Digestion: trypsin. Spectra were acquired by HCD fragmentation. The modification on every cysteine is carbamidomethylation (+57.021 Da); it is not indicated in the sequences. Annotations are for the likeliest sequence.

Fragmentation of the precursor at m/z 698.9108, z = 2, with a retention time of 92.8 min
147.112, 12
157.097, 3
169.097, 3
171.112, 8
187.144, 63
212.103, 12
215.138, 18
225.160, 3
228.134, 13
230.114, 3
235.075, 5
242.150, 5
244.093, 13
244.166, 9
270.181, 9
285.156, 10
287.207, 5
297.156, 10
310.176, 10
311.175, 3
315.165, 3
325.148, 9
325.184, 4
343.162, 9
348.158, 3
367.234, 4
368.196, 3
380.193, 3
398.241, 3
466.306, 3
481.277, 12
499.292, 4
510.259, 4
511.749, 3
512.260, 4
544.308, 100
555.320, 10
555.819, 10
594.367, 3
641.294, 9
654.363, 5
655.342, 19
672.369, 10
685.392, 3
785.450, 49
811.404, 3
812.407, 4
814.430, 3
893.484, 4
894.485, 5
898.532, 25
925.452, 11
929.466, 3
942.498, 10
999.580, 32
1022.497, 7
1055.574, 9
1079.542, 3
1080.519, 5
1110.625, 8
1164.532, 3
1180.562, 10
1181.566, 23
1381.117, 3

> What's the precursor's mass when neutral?
It is 1395.807 Da, since (m/z − 1.00728) × 2 gives that value.

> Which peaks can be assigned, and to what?
147.112 y1, 544.308 y6, 672.369 y7, 785.450 y8, 898.532 y9, 999.580 y10, 171.112 b2, 270.181 b3, 398.241 b4, 499.292 b5, 654.363 y7-H2O, 655.342 y7-NH3, 1110.625 y11-NH3, 555.320 y11-H2O++, 481.277 b5-H2O, 594.367 b6-H2O, 157.097 int. GV, 212.103 int. PGG, 228.134 int. VQ, 230.114 int. QT, 242.150 int. IQ, 285.156 int. GVQ, 555.819 y11-H2O++ isotope

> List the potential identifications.
1. LGVQTIIQPGGSVK | 99%
Looks chimeric with: TITGPNGLMAEYK (2+, m/z 697.85): 215.138 b2, 310.176 y2, 510.259 y4, 641.294 y5, 811.404 y7, 1022.497 y9, 1180.562 y11